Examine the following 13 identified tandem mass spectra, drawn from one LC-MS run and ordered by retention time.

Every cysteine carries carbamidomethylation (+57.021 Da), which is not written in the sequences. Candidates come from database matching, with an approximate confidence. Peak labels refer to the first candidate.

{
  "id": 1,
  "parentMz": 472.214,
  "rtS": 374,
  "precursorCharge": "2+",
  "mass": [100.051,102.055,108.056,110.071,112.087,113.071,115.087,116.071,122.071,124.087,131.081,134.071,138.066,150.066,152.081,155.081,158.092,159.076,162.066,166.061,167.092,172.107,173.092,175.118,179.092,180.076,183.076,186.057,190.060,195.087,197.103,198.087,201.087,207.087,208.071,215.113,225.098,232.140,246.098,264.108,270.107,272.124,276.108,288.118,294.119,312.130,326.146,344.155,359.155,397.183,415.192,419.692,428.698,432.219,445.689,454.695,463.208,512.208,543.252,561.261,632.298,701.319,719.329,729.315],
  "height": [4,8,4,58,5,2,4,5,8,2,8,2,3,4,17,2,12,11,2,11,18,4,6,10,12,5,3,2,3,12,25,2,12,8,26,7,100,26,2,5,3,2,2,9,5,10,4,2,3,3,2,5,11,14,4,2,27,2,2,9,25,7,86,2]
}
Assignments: imm. E at 102.055, imm. H at 110.071, imm. R-NH3 at 112.087, internal-SA-CO at 131.081, y1-NH3+ at 158.092, internal-SA at 159.076, internal-AE-CO at 173.092, y1+ at 175.118, internal-AE-H2O at 183.076, a2+ at 197.103, internal-AE at 201.087, b2-H2O+ at 207.087, y2-NH3+ at 215.113, b2+ at 225.098, y2+ at 232.140, internal-SAE-H2O at 270.107, internal-AEA at 272.124, internal-SAE at 288.118, b3-H2O+ at 294.119, b3+ at 312.130, y3-NH3+ at 344.155, internal-SAEA at 359.155, y4-NH3+ at 415.192, y8-H2O++ at 419.692, y8++ at 428.698, y4+ at 432.219, p-H2O++ at 463.208, b5+ at 512.208, y5-H2O+ at 543.252, y5+ at 561.261, y6+ at 632.298, y7-H2O+ at 701.319, y7+ at 719.329
Top candidate: SHSAEAEGR [99%]
Elemental formula: C36H58N14O16
Source protein: BMA-MYO-3 (Bma-myo-3, A0A1P6BIP7)

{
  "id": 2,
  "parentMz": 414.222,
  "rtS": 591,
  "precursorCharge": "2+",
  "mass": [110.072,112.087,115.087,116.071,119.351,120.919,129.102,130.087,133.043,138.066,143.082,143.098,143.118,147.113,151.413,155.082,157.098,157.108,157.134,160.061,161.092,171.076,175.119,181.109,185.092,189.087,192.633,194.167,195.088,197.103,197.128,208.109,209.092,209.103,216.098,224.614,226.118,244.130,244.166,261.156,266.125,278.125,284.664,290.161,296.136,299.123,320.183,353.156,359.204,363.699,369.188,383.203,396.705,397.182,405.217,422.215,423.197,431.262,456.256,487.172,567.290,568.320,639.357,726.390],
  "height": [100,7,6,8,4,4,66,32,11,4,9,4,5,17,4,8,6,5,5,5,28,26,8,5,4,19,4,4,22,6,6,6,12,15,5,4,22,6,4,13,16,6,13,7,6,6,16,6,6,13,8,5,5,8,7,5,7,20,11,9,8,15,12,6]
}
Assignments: imm. H at 110.072, y1-H2O+ at 129.102, y1-NH3+ at 130.087, y1+ at 147.113, a2+ at 161.092, b2-H2O+ at 171.076, internal-AH-CO at 181.109, b2+ at 189.087, internal-HG at 195.088, internal-AH at 209.103, y2-NH3+ at 244.130, y2+ at 261.156, internal-AHG at 266.125, internal-SAH-H2O at 278.125, y5++ at 284.664, internal-SAH at 296.136, y6++ at 320.183, internal-SAHG at 353.156, y7++ at 363.699, a4+ at 369.188, b4+ at 397.182, p-H2O++ at 405.217, internal-HGLN at 422.215, y4+ at 431.262, b6+ at 567.290, y5+ at 568.320, y6+ at 639.357, y7+ at 726.390
Top candidate: TSAHGLNK [99%]
Elemental formula: C34H58N12O12
Source protein: Papilin (Bma-mig-6, A0A4E9FM26)

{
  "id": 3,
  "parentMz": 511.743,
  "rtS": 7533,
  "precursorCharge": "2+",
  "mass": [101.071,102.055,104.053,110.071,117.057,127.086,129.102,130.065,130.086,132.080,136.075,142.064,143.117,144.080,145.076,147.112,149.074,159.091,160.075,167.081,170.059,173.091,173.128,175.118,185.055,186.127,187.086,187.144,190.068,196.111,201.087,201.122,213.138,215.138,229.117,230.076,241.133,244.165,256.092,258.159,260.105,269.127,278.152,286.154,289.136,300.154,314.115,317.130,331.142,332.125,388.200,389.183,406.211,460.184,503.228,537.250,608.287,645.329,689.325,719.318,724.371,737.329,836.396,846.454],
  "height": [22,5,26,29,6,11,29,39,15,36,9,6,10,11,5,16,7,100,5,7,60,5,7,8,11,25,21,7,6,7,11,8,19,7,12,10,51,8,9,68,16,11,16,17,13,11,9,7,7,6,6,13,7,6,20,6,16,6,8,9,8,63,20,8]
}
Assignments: imm. Q at 101.071, imm. E at 102.055, imm. M at 104.053, y1-H2O+ at 129.102, y1-NH3+ at 130.086, y1+ at 147.112, imm. W at 159.091, a2+ at 258.159, y4++ at 269.127, y2+ at 278.152, b2+ at 286.154, internal-VEA at 300.154, internal-EAM-H2O at 314.115, internal-AMQ at 331.142, internal-EAM at 332.125, y3-H2O+ at 388.200, y3-NH3+ at 389.183, y3+ at 406.211, internal-EAMQ at 460.184, p-NH3++ at 503.228, y4+ at 537.250, y5+ at 608.287, y6-H2O+ at 719.318, y6+ at 737.329, y7+ at 836.396
Top candidate: WVEAMQMK [99%]
Elemental formula: C45H71N11O12S2
Source protein: Choline O-acetyltransferase (bma-cha-1, A0A0H5SEW5)

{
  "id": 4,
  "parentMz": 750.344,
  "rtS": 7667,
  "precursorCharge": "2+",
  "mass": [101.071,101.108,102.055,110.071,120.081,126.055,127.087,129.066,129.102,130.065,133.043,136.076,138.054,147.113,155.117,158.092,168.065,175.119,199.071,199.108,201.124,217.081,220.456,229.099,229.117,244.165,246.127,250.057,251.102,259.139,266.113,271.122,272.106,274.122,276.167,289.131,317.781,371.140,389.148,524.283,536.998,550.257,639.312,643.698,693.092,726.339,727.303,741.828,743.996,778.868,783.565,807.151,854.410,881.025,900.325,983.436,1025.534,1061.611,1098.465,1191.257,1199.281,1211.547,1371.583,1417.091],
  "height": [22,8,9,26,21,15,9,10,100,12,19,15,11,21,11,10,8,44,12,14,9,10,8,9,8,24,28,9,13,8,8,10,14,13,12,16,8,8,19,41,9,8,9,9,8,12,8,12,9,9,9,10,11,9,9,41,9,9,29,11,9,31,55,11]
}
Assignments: imm. Q at 101.071, a1+ at 101.108, imm. E at 102.055, imm. F at 120.081, imm. C(cam) at 133.043, y1-NH3+ at 158.092, y1+ at 175.119, y2-NH3+ at 259.139, b2-H2O+ at 271.122, b2-NH3+ at 272.106, y2+ at 276.167, b2+ at 289.131, internal-CLD at 389.148, y4+ at 524.283, y5+ at 639.312, y6+ at 726.339, p-NH3++ at 741.828, y7+ at 854.410, y8+ at 983.436, y9+ at 1098.465, y10+ at 1211.547, y11+ at 1371.583
Top candidate: KCLDEQSDFTTR [99%]
Elemental formula: C61H98N18O24S

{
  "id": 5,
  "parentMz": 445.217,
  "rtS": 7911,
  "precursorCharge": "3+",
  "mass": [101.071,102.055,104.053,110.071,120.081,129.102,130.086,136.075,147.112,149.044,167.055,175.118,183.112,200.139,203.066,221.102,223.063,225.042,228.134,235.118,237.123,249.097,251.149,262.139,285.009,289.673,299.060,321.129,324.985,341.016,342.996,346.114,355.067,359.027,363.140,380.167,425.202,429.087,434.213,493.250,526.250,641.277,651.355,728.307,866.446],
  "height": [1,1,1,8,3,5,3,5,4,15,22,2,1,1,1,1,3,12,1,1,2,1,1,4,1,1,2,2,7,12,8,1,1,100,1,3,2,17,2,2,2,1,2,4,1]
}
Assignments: imm. Q at 101.071, imm. H at 110.071, y1-H2O+ at 129.102, y1-NH3+ at 130.086, imm. Y at 136.075, y1+ at 147.112, y2+ at 262.139, b3-NH3+ at 363.140, b3+ at 380.167, y3+ at 425.202, b4+ at 493.250, y4+ at 526.250, y5+ at 641.277, y6+ at 728.307
Top candidate: NQHLISDTYDK [90%]
Elemental formula: C57H88N16O21

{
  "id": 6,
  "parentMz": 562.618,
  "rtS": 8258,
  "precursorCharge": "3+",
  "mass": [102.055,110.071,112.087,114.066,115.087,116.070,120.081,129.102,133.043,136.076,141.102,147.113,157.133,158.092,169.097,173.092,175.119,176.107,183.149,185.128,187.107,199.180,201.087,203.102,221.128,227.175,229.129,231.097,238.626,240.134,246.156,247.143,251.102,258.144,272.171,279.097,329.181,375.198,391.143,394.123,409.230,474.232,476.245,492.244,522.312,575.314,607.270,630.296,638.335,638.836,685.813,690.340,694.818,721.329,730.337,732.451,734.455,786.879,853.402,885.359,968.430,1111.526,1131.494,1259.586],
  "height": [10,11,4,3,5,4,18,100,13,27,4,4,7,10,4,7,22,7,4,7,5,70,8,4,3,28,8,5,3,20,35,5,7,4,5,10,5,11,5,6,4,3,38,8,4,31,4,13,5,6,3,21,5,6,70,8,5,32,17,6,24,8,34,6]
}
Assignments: imm. E at 102.055, imm. R-NH3 at 112.087, imm. Y at 136.076, internal-LA-CO at 157.133, y1-NH3+ at 158.092, internal-AE-CO at 173.092, y1+ at 175.119, internal-LA at 185.128, a2+ at 199.180, internal-AE at 201.087, internal-TE-CO at 203.102, b2+ at 227.175, y2-NH3+ at 229.129, internal-TE at 231.097, y4++ at 238.626, internal-EK-H2O at 240.134, y2+ at 246.156, internal-YD-CO at 251.102, internal-EK at 258.144, internal-YD at 279.097, internal-AEK at 329.181, y3+ at 375.198, internal-DYD at 394.123, y4+ at 476.245, internal-AEKY at 492.244, y5+ at 575.314, y10++ at 630.296, y11-H2O++ at 685.813, y6+ at 690.340, y11++ at 694.818, y12-H2O++ at 721.329, y12++ at 730.337, y13++ at 786.879, y7+ at 853.402, y8+ at 968.430, b9+ at 1111.526, y9+ at 1131.494, y10+ at 1259.586
Top candidate: ILAEKYDYDVTEAR [99%]
Elemental formula: C75H116N18O26
Source protein: BMA-EEF-2 (bma-eef-2, A0A0H5S693)

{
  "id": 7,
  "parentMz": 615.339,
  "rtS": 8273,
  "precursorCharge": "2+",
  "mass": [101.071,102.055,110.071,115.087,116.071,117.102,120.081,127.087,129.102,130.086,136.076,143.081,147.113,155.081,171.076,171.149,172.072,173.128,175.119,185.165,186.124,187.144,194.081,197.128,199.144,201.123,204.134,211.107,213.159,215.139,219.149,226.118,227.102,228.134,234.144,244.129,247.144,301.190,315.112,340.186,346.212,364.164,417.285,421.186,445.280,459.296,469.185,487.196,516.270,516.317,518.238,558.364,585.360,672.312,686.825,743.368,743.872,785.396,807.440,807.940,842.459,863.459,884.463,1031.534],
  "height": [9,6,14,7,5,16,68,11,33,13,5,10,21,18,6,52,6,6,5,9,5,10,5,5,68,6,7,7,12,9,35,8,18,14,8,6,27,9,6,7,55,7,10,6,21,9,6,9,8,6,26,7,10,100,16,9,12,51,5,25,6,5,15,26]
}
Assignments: imm. F at 120.081, internal-GP-CO at 127.087, y1-H2O+ at 129.102, y1-NH3+ at 130.086, y1+ at 147.113, internal-GP at 155.081, a2+ at 171.149, internal-VL-CO at 185.165, y2-H2O+ at 186.124, b2+ at 199.144, y2+ at 204.134, internal-VL at 213.159, internal-VF-CO at 219.149, internal-VF at 247.144, internal-PGC at 315.112, b3+ at 346.212, y3+ at 364.164, a4+ at 417.285, y4+ at 421.186, b4+ at 445.280, internal-VFVL at 459.296, internal-PPGCG at 469.185, y10++ at 516.270, y5+ at 518.238, b5+ at 558.364, y7+ at 672.312, y8+ at 785.396, y9+ at 884.463, y10+ at 1031.534
Top candidate: VVFVLGPPGCGK [99%]
Elemental formula: C57H92N14O14S
Source protein: UMP-CMP kinase (Bm3965, A0A7I4KHF0)

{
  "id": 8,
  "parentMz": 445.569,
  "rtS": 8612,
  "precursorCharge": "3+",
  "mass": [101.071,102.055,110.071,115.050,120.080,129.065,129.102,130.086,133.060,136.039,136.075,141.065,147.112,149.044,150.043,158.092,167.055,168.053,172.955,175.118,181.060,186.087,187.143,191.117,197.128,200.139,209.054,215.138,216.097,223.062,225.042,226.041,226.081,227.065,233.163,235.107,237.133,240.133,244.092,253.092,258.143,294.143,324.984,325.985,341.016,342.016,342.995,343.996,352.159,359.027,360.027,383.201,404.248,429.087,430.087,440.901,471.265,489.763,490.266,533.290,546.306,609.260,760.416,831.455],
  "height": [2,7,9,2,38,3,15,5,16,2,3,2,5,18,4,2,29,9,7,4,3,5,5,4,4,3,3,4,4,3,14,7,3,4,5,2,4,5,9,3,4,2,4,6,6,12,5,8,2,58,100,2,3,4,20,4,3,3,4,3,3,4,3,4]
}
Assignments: imm. Q at 101.071, imm. E at 102.055, imm. F at 120.080, y1-H2O+ at 129.102, y1-NH3+ at 130.086, y1+ at 147.112, a2+ at 216.097, b2-H2O+ at 226.081, b2-NH3+ at 227.065, b2+ at 244.092, y2-H2O+ at 258.143, y3+ at 404.248, y8++ at 489.763, y4+ at 533.290, y9++ at 546.306, y6+ at 760.416, y7+ at 831.455
Top candidate: DQLFANLEKEK [99%]
Elemental formula: C59H95N15O20
Source protein: BMA-MYO-3 (Bma-myo-3, A0A1P6BIP7)

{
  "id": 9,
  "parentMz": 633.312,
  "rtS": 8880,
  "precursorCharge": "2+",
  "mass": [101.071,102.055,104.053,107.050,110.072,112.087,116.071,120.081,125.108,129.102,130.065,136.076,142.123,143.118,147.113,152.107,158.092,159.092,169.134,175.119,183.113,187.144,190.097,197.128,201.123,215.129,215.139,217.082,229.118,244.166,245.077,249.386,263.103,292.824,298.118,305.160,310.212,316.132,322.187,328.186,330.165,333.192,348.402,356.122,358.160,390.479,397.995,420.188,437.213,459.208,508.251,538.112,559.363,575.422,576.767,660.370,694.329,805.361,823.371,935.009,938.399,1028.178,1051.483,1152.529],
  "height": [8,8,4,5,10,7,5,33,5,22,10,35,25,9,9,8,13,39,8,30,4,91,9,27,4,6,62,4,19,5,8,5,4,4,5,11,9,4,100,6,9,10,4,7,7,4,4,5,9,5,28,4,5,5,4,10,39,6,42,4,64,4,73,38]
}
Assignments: imm. E at 102.055, imm. R-NH3 at 112.087, imm. F at 120.081, y1-NH3+ at 158.092, imm. W at 159.092, y1+ at 175.119, a2+ at 187.144, b2-H2O+ at 197.128, internal-LD-CO at 201.123, b2+ at 215.139, internal-DE-CO at 217.082, internal-LD at 229.118, internal-DE at 245.077, internal-DF at 263.103, internal-EW-H2O at 298.118, y2-NH3+ at 305.160, b3-H2O+ at 310.212, internal-EW at 316.132, y2+ at 322.187, internal-TLD at 330.165, internal-LDE at 358.160, y3-NH3+ at 420.188, y3+ at 437.213, internal-TLDE at 459.208, y4+ at 508.251, y9++ at 576.767, y5+ at 694.329, y6-H2O+ at 805.361, y6+ at 823.371, y7+ at 938.399, y8+ at 1051.483, y9+ at 1152.529
Top candidate: ITLDEWADFR [99%]
Elemental formula: C58H84N14O18
Source protein: Bm2657 (Bm2657, A0A0H5S380)

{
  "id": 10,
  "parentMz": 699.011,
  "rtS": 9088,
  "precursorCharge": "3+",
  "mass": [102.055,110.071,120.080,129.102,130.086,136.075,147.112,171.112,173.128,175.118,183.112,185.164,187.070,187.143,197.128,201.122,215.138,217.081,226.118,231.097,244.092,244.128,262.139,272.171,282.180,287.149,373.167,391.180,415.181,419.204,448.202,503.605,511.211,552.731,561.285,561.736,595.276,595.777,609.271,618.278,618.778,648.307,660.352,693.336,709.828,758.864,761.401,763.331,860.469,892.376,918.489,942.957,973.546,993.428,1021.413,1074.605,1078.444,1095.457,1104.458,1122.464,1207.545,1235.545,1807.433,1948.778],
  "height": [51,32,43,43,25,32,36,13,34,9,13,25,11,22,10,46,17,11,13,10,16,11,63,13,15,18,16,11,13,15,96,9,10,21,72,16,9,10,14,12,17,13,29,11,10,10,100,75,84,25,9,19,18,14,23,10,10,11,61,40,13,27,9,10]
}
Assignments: imm. E at 102.055, imm. F at 120.080, y1-H2O+ at 129.102, y1-NH3+ at 130.086, y1+ at 147.112, internal-LG at 171.112, internal-VT-CO at 173.128, internal-VT-H2O at 183.112, internal-GE at 187.070, internal-TL-CO at 187.143, internal-TL-H2O at 197.128, internal-VT at 201.122, internal-TL at 215.138, internal-TD at 217.081, internal-ET at 231.097, internal-DQ at 244.092, y2-H2O+ at 244.128, y2+ at 262.139, b2-NH3+ at 287.149, y3-H2O+ at 373.167, y3+ at 391.180, internal-LGED at 415.181, b3+ at 419.204, y4+ at 448.202, b8++ at 511.211, b9-H2O++ at 552.731, y5+ at 561.285, b9++ at 561.736, b10-H2O++ at 609.271, b10++ at 618.278, b10++ isotope at 618.778, b5+ at 648.307, y6+ at 660.352, p-NH3+++ at 693.336, b12-NH3++ at 709.828, b13-H2O++ at 758.864, y7+ at 761.401, b6+ at 763.331, y8+ at 860.469, b7+ at 892.376, y9+ at 973.546, a8+ at 993.428, b8+ at 1021.413, y10+ at 1074.605, b9-H2O+ at 1104.458, b9+ at 1122.464, b10+ at 1235.545
Top candidate: FRDQTDEETLVTVLGEDK [99%]
Elemental formula: C89H143N23O35
Source protein: BMA-UNC-68, isoform i; BMA-UNC-68, isoform j (Bma-unc-68, A0A1P6C3Y0)

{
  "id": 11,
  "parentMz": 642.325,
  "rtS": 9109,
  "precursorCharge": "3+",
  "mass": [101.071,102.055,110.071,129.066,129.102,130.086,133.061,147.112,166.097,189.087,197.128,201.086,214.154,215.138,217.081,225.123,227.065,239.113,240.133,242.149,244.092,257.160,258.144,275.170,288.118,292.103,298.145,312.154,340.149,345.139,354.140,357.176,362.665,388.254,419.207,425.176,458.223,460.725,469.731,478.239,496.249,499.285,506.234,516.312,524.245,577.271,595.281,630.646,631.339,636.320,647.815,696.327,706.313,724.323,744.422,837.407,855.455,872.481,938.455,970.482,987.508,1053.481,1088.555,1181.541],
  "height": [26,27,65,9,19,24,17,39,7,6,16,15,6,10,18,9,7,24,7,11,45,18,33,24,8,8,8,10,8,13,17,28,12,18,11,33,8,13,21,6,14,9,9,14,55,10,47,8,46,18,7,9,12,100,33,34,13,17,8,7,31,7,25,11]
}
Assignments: imm. Q at 101.071, imm. E at 102.055, imm. H at 110.071, y1-H2O+ at 129.102, y1-NH3+ at 130.086, y1+ at 147.112, internal-TD-CO at 189.087, internal-LT-H2O at 197.128, internal-AE at 201.086, internal-QL-CO at 214.154, internal-LT at 215.138, internal-TD at 217.081, b2+ at 239.113, internal-QL at 242.149, internal-DQ at 244.092, y2-H2O+ at 257.160, y2-NH3+ at 258.144, y2+ at 275.170, internal-TDA at 288.118, b6++ at 298.145, internal-TDQ at 345.139, b3+ at 354.140, internal-DQL at 357.176, b7++ at 362.665, y3+ at 388.254, b8++ at 419.207, b4+ at 425.176, internal-LTDQ at 458.223, b9-H2O++ at 460.725, b9++ at 469.731, a5+ at 496.249, y4-NH3+ at 499.285, b5-H2O+ at 506.234, y4+ at 516.312, b5+ at 524.245, b6-H2O+ at 577.271, b6+ at 595.281, y5+ at 631.339, p-H2O+++ at 636.320, b12++ at 647.815, b13-H2O++ at 696.327, b7-H2O+ at 706.313, b7+ at 724.323, y6+ at 744.422, b8+ at 837.407, y7-NH3+ at 855.455, y7+ at 872.481, b9+ at 938.455, y8-NH3+ at 970.482, y8+ at 987.508, b10+ at 1053.481, y9+ at 1088.555, b11+ at 1181.541
Top candidate: HTDAVAELTDQLDQIQK [99%]
Elemental formula: C81H133N23O31

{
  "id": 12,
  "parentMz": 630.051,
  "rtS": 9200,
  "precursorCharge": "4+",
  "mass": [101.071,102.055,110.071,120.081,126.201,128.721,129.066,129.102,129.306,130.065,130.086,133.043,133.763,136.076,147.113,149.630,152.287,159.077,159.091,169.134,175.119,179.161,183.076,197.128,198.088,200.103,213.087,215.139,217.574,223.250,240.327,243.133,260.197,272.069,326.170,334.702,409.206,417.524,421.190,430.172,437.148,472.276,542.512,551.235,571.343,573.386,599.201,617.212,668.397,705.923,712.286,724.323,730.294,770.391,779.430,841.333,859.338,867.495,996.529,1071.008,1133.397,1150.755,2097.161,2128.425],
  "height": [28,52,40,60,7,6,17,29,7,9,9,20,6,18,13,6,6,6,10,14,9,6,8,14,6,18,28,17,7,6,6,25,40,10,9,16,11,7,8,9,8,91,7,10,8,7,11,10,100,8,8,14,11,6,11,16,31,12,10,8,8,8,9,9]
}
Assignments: a1+ at 101.071, imm. E at 102.055, imm. F at 120.081, y1-H2O+ at 129.102, y1-NH3+ at 130.086, imm. C(cam) at 133.043, y1+ at 147.113, internal-PV-CO at 169.134, internal-PV at 197.128, internal-AQ at 200.103, internal-PD at 213.087, internal-LE-CO at 215.139, internal-LE at 243.133, y2+ at 260.197, internal-PDI at 326.170, y6++ at 334.702, internal-PVPD at 409.206, internal-CFL at 421.190, internal-ECF at 437.148, y4+ at 472.276, y5+ at 571.343, b6-H2O+ at 599.201, b6+ at 617.212, y6+ at 668.397, b7-H2O+ at 712.286, b7+ at 730.294, y7-NH3+ at 779.430, b8-H2O+ at 841.333, b8+ at 859.338, y8+ at 867.495, y9+ at 996.529
Top candidate: QNDDGSLELECFLEAQPVPDIK [90%]
Elemental formula: C108H169N27O40S
Source protein: BMA-DIM-1 (bma-dim-1, A0A0K0J5A2)

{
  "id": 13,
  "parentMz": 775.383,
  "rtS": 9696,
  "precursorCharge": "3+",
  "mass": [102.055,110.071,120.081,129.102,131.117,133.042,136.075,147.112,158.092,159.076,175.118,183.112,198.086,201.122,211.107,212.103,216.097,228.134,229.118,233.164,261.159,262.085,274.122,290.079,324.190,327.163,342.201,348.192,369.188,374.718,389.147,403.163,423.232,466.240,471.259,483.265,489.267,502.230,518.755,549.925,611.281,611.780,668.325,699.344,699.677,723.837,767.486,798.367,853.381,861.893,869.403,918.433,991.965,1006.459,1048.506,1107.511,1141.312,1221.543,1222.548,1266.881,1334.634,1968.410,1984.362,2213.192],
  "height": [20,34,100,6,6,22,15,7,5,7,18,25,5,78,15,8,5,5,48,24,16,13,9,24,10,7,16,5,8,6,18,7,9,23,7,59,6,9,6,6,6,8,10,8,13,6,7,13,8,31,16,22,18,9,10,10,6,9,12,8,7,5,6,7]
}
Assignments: a1+ at 102.055, imm. H at 110.071, imm. F at 120.081, imm. C(cam) at 133.042, y1-NH3+ at 158.092, y1+ at 175.118, internal-NT-H2O at 198.086, a2+ at 201.122, b2-H2O+ at 211.107, internal-PN at 212.103, internal-NT at 216.097, internal-IN at 228.134, b2+ at 229.118, internal-LF-CO at 233.164, internal-LF at 261.159, internal-CE-CO at 262.085, internal-LC at 274.122, internal-CE at 290.079, b3-H2O+ at 324.190, b3+ at 342.201, y3-NH3+ at 369.188, internal-CEV at 389.147, internal-LCE at 403.163, y4-NH3+ at 466.240, b4-H2O+ at 471.259, y4+ at 483.265, b4+ at 489.267, internal-LCEV at 502.230, y11++ at 611.281, y11++ isotope at 611.780, y18+++ at 699.344, y18+++ isotope at 699.677, y7+ at 798.367, y15-NH3++ at 853.381, y15++ at 861.893, y8+ at 869.403, y16++ at 918.433, y17++ at 991.965, y9+ at 1006.459, y18++ at 1048.506, y10+ at 1107.511, y11+ at 1221.543, y11+ isotope at 1222.548, y12+ at 1334.634
Top candidate: EVLFLCEVINTHAEGEPPNR [99%]
Elemental formula: C101H158N28O33S

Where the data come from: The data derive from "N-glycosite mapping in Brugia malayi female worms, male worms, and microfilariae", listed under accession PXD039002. The sample material stems from Brugia malayi. Experimental condition: material: whole worms; time: adult male; treatment: PNGase F deglycosylation in 18O water; extract: total tryptic peptides (no enrichment). Proteins were proteolysed with trypsin. The peptides were measured on Q Exactive.